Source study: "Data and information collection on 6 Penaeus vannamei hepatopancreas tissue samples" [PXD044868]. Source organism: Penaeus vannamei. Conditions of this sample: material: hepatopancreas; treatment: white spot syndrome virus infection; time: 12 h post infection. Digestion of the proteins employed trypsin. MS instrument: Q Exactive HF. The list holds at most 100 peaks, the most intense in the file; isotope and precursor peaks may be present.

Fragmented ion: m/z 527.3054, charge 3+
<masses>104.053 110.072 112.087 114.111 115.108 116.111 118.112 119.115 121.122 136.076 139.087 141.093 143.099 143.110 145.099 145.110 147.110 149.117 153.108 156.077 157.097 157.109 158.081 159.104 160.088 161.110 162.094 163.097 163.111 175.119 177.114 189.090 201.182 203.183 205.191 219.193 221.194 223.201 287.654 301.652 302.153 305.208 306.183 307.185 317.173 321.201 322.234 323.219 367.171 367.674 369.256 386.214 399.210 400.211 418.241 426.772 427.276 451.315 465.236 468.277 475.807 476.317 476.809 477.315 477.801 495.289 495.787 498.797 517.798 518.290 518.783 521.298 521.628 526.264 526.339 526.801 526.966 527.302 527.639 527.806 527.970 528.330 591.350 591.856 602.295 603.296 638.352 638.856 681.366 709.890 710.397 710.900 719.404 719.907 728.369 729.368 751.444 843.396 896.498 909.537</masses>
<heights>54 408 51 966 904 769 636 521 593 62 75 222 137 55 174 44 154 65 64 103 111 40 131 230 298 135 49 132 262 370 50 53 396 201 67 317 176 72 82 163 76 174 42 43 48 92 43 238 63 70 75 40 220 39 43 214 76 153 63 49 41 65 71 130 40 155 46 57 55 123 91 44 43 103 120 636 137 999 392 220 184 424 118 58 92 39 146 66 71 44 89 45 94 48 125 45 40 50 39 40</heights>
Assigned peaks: imm. H (110.072), imm. R-NH3 (112.087), tag reporter (114.111), tag reporter (115.108), tag reporter (116.111), tag reporter (118.112), tag reporter (119.115), tag reporter (121.122), y1-H2O (157.109), y1 (175.119), b1++ (369.256), y3 (399.210), y3 M+1 (400.211), b2++ (426.772), b2++ M+1 (427.276), parent-H2O+++ (521.298), parent-H2O+++ M+1 (521.628), parent+++ (527.302), parent+++ M+1 (527.639), parent+++ M+2 (527.970), b5++ (591.350), b5++ M+1 (591.856), y6 (728.369), y6 M+1 (729.368), y7 (843.396)
Possible sequences:
1) (+304.21)-K(+304.21)DTIDSHR	good
Modified residues: an iTRAQ 8-plex tag on the N-terminus and an iTRAQ 8-plex tag on K1; Elemental formula: C53[13C]14H114N20[15N]2O21; Precursor error: +0.3 ppm; Intensity explained: 48%; Bonds covered: 4 of 7; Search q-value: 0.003; Residues the ladder does not order: T3-D5, S6-H7